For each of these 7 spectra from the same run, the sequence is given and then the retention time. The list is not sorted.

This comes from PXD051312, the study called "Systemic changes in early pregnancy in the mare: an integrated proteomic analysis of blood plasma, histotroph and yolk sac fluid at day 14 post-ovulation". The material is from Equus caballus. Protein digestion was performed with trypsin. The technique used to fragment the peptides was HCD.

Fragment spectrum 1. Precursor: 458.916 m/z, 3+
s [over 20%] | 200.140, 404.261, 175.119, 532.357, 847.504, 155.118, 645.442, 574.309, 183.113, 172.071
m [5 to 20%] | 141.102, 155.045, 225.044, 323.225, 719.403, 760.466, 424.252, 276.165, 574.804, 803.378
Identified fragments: int(GN) (172.071), a2 (200.140), y5++ (323.225), y3 (404.261), y7++ (424.252), y4 (532.357), y10++ (574.309), y5 (645.442), y6 (760.466), y7 (847.504)
Call: NIGNESDIKTRK, 0.99
tR = 24.7 min

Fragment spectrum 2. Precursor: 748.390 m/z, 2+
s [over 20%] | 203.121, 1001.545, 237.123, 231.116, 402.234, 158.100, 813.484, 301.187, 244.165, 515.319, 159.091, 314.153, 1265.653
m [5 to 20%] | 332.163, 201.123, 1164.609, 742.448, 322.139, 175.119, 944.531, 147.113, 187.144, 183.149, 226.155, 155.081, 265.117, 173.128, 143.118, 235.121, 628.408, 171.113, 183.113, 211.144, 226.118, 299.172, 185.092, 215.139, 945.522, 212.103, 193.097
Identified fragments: y1 (147.113), int(GP) (155.081), int(VT-CO) (173.128), int(VT-H2O) (183.113), int(LT-CO) (187.144), int(VT) (201.123), a2 (203.121), int(LT) (215.139), y2-H2O (226.155), b2 (231.116), int(TY-CO) (237.123), y2 (244.165), int(TY) (265.117), int(ANL) (299.172), y3 (301.187), b3-H2O (314.153), int(TYG) (322.139), b3 (332.163), y4 (402.234), y5 (515.319), y6 (628.408), y7 (742.448), y8 (813.484), y9 (944.531), y10 (1001.545), y11 (1164.609), y12 (1265.653)
Call: MVTYGMANLLTGPK, 0.90
tR = 88.5 min

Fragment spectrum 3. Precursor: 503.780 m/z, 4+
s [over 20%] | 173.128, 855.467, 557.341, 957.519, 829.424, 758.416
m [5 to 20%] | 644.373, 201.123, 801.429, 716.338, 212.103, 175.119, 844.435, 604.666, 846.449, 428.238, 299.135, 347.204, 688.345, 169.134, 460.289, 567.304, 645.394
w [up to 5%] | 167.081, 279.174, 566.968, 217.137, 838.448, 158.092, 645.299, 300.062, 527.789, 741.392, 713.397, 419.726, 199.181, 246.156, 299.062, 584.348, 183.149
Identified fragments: y1-NH3 (158.092), a2 (173.128), y1 (175.119), b2 (201.123), int(PN) (212.103), y2 (246.156), y5++ (279.174), int(PNS) (299.135), y3 (347.204), y8-NH3++ (419.726), y8++ (428.238), y4 (460.289), y5 (557.341), y15+++ (566.968), y15+++ iso1 (567.304), y11++ (584.348), y16+++ (604.666), y6 (644.373), y7-NH3 (741.392), y7 (758.416), y8-NH3 (838.448), y8 (855.467)
Call: SLLMERDALKPNSPLTAR, 0.99
tR = 68.9 min

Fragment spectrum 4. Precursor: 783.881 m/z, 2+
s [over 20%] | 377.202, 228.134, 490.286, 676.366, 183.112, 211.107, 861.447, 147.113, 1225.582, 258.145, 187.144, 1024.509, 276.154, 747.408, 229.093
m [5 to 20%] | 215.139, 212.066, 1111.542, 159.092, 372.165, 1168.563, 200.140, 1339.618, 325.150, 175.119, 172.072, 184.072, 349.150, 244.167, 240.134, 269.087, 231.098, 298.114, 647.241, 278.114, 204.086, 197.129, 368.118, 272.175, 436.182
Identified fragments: y1 (147.113), immonium W (159.092), int(NG) (172.072), int(IT-CO) (187.144), int(IT-H2O) (197.129), a2 (200.140), b2-NH3 (211.107), int(IT) (215.139), b2 (228.134), int(NN) (229.093), int(TE) (231.098), y2-H2O (258.145), y2 (276.154), int(YN) (278.114), b3-NH3 (325.150), int(YNA) (349.150), int(NAW) (372.165), y3 (377.202), int(SYNA) (436.182), y4 (490.286), y5 (676.366), y6 (747.408), y7 (861.447), y8 (1024.509), y9 (1111.542), y10 (1168.563), y11 (1225.582), y12 (1339.618)
Call: LNNGGSYNAWITEK, 0.99
tR = 63.8 min

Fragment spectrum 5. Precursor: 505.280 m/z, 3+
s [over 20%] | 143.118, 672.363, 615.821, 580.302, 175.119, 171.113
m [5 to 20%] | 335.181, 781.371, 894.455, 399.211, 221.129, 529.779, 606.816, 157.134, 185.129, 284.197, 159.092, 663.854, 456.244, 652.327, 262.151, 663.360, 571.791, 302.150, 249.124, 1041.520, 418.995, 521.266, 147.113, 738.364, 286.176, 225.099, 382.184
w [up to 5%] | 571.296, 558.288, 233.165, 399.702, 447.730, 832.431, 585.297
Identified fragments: a2 (143.118), int(LA-CO) (157.134), b2 (171.113), y1 (175.119), int(LA) (185.129), int(TF-CO) (221.129), int(HS) (225.099), int(TF) (249.124), y2 (262.151), b3 (284.197), int(LAT) (286.176), y5++ (335.181), y3-NH3 (382.184), y3 (399.211), y6++ (399.702), y7-NH3++ (447.730), y7++ (456.244), y8-NH3++ (521.266), y8++ (529.779), y9-H2O++ (571.296), y9-NH3++ (571.791), y9++ (580.302), y10-H2O++ (606.816), y10++ (615.821), y5-NH3 (652.327), y11-H2O++ (663.360), y11-NH3++ (663.854), y11++ (672.363), y6-NH3 (781.371), y7-NH3 (894.455), y8-NH3 (1041.520)
Call: GILATFLENRHSR, 0.99
tR = 73.8 min

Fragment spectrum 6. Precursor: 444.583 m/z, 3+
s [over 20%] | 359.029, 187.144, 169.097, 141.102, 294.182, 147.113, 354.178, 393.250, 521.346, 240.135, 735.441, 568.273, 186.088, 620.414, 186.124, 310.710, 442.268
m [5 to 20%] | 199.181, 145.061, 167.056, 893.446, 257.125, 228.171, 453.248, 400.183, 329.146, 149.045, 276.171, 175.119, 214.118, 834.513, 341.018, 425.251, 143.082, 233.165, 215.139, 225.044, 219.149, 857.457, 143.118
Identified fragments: b2 (145.061), y1 (147.113), a3 (214.118), int(PAA) (240.135), int(AAN) (257.125), y2-H2O (276.171), y2 (294.182), y5++ (310.710), int(NVD) (329.146), int(PAAN) (354.178), y3 (393.250), int(ANVD) (400.183), int(VDVK) (442.268), int(PAANV) (453.248), y4 (521.346), int(PAANVD) (568.273), y5 (620.414), y6 (735.441), y7 (834.513)
Call: GSPAANVDVKVFK, 0.99
tR = 52.9 min

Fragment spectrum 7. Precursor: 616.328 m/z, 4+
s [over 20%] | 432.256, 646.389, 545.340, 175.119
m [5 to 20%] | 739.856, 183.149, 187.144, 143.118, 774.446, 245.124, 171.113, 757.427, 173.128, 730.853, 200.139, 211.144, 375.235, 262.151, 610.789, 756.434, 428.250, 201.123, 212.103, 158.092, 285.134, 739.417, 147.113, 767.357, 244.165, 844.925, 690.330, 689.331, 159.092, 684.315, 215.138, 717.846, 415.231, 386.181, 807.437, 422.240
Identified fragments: a2 (143.118), y1-NH3 (158.092), b2 (171.113), int(LS-CO) (173.128), y1 (175.119), int(PL-CO) (183.149), int(TL-CO) (187.144), int(AK) (200.139), int(LS) (201.123), int(PL) (211.144), int(TL) (215.138), y2-NH3 (245.124), y2 (262.151), int(HF) (285.134), y3 (375.235), int(HFT) (386.181), y4-NH3 (415.231), b4 (428.250), y4 (432.256), y5 (545.340), y6 (646.389), b12++ (689.331), b13-H2O++ (730.853), b13++ (739.856), y7-H2O (756.434), y7-NH3 (757.427), y7 (774.446), y14++ (807.437), b15++ (844.925)
Call: VAKESGYNMIHFTPLQTLGLSR, 0.99
tR = 90.9 min